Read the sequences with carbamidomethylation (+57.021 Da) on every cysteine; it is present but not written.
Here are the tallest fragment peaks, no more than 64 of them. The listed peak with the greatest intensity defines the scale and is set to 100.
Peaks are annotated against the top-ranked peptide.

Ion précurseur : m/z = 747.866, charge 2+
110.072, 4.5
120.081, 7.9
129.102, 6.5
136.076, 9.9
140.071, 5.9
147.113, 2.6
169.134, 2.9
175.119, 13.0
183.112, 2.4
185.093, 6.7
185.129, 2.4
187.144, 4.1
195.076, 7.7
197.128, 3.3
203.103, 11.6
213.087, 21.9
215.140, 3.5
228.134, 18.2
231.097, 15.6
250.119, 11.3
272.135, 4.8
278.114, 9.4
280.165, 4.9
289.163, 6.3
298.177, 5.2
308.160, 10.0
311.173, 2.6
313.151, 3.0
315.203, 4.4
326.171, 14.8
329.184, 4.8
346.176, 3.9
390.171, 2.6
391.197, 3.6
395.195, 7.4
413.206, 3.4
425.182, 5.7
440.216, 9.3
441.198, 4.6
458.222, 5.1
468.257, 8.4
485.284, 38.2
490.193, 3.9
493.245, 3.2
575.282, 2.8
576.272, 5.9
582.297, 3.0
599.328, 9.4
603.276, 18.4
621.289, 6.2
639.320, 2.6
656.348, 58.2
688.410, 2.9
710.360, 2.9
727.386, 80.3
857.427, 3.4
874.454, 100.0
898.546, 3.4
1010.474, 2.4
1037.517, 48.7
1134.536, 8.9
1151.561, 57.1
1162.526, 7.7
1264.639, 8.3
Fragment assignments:
175.119,y1
289.163,y2
485.284,y4
599.328,y5
656.348,y6
727.386,y7
874.454,y8
1037.517,y9
1151.561,y10
1264.639,y11
231.097,b2
458.222,b4
621.289,b5
272.135,y2-NH3
468.257,y4-NH3
582.297,y5-NH3
639.320,y6-NH3
710.360,y7-NH3
857.427,y8-NH3
1134.536,y10-NH3
213.087,b2-H2O
326.171,b3-H2O
440.216,b4-H2O
441.198,b4-NH3
603.276,b5-H2O
203.103,a2
169.134,internal PV-CO
187.144,internal TI-CO
197.128,internal PV
215.140,internal TI
228.134,internal IN
250.119,internal NY-CO
278.114,internal NY
311.173,internal NPV
329.184,internal TIN
391.197,internal INY
425.182,internal NYF
120.081,Imm-F
136.076,Imm-Y
Candidates: {"ETINYFAGNPVNR": "very likely, 90%"}
Elemental formula: C66H99N19O21
Cleavages seen: 10 of 12
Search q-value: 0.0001

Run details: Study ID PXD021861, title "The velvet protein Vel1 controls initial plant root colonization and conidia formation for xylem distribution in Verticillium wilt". The origin of the sample is Verticillium dahliae JR2. Protein cleavage by trypsin. Spectra were acquired on Q Exactive HF. Where isotope peaks gave a fragment's charge, it was converted to its singly charged m/z.